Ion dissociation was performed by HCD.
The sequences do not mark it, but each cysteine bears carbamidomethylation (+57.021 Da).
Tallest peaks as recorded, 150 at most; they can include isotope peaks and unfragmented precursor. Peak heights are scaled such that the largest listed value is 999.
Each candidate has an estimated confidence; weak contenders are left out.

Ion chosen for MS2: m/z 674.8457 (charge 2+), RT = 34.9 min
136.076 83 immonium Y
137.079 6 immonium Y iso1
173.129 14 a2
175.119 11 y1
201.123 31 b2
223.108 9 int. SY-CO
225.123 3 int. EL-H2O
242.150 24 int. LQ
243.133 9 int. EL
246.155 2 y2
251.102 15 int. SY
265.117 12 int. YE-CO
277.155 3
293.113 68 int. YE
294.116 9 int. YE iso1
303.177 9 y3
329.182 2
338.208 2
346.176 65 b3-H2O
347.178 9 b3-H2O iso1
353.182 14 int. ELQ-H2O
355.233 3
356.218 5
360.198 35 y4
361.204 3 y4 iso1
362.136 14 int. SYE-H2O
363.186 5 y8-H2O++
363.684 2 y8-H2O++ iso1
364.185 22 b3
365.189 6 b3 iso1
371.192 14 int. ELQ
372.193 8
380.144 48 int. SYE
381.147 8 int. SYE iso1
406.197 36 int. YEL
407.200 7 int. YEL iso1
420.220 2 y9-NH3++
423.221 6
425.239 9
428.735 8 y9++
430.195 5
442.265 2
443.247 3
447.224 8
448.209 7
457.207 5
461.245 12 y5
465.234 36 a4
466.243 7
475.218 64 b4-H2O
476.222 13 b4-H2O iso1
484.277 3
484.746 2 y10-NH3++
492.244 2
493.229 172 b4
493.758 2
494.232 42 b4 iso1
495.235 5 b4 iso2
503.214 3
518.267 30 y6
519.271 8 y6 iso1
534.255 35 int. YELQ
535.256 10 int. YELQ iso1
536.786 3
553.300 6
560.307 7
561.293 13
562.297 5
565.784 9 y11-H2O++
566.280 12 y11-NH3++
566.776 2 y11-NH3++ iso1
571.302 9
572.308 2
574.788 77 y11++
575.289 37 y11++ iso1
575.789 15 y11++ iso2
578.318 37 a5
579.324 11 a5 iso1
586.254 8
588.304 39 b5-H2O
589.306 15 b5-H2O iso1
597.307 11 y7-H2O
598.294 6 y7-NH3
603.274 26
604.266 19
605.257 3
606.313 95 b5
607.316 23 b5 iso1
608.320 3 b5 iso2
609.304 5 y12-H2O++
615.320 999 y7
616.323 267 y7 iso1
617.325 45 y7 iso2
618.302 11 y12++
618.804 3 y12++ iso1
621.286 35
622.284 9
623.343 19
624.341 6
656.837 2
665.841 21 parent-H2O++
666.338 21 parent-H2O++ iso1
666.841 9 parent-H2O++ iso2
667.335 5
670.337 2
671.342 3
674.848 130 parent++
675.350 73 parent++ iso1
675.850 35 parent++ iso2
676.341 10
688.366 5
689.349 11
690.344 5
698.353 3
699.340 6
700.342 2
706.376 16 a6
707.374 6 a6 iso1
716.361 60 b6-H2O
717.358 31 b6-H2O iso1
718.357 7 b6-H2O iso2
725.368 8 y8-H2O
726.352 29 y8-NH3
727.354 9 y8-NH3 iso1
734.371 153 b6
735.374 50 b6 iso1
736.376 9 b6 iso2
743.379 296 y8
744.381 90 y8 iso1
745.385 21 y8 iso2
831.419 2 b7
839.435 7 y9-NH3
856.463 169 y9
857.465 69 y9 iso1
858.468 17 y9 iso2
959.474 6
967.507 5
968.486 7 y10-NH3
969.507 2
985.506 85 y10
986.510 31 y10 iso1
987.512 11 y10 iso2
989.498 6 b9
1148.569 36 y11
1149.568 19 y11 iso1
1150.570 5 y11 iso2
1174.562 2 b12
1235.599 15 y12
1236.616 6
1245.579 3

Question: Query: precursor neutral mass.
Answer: 1347.677 Da, from (m/z − 1.00728) × 2.

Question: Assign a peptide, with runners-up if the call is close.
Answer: LSYELQPGTGGAR, probability 99%

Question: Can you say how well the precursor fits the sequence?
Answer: Referenced to the computed m/z of 674.8464, the error is -1.1 ppm.